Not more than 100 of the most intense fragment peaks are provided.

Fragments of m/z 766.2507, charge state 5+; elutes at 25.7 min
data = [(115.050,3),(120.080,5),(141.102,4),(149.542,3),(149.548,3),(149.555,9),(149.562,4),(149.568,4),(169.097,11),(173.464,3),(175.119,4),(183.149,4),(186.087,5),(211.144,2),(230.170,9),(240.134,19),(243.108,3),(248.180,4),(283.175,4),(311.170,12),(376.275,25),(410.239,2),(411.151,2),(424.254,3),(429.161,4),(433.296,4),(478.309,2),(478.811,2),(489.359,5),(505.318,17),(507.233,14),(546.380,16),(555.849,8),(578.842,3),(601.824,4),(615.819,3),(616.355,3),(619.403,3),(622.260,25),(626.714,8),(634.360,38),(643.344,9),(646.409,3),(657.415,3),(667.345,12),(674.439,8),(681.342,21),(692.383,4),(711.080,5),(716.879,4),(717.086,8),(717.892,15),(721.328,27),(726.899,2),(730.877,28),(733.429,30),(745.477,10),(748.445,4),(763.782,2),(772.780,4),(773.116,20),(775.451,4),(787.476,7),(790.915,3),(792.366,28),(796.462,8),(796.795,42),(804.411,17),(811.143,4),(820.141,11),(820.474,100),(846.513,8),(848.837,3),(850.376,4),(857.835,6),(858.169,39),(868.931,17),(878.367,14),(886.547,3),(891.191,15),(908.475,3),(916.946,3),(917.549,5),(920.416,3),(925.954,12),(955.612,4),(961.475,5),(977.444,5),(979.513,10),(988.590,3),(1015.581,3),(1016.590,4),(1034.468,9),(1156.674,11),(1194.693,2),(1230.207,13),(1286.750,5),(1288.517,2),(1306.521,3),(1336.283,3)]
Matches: {"(tmt)-TVPK(tmt)PEPPK(tmt)SEPSSPAAAIVPAAALVEEK(tmt)": 0.99}
Mods: a TMT 6/10/11-plex tag on the N-terminus, a TMT 6/10/11-plex tag on K4, a TMT 6/10/11-plex tag on K9 and a TMT 6/10/11-plex tag on K29 | Molecular formula: C163[13C]16H296N36[15N]4O50 | Calculated monoisotopic mass: 3826.2267 Da | Precursor error: -2.5 ppm | Backbone bonds with an ion: 15 of 28 | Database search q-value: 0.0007 | Precursor neutral mass: 3826.217 Da | Residues the ladder does not order: T1-E6, P7-E11, P12-S14, P15-A16, P21-A22
Peak identities:
- int PA-CO, 141.102
- int PA, 169.097
- tag ion, 230.170
- int PAA, 240.134
- int PAAA, 311.170
- y1+, 376.275
- int PAAAI, 424.254
- y2+, 505.318
- b6++, 555.849
- y9++, 578.842
- y3-H2O+, 616.355
- b11+++, 626.714
- y3+, 634.360
- b14+++, 717.086
- y4+, 733.429
- b16+++, 773.116
- b17+++, 796.795
- b18+++, 820.474
- y5+, 846.513
- b19+++, 858.169
- b20+++, 891.191
- y6+, 917.549
- y7+, 988.590
- y9+, 1156.674
- b17++, 1194.693
- b18++, 1230.207
- b19++, 1286.750
- b20++, 1336.283

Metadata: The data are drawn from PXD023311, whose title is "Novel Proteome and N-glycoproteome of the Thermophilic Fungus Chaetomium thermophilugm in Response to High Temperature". Sampled organism(s): Thermochaetoides thermophila. Sample conditions: strain: CGMCC 3.17990; material: mycelium; medium: CCM medium; time: 3 days growth; temperature: 30, 50 and 55 °C mixed in one TMT set; fraction: 8. Digested with trypsin. Instrument used: Q Exactive Plus. Fragmentation used: HCD.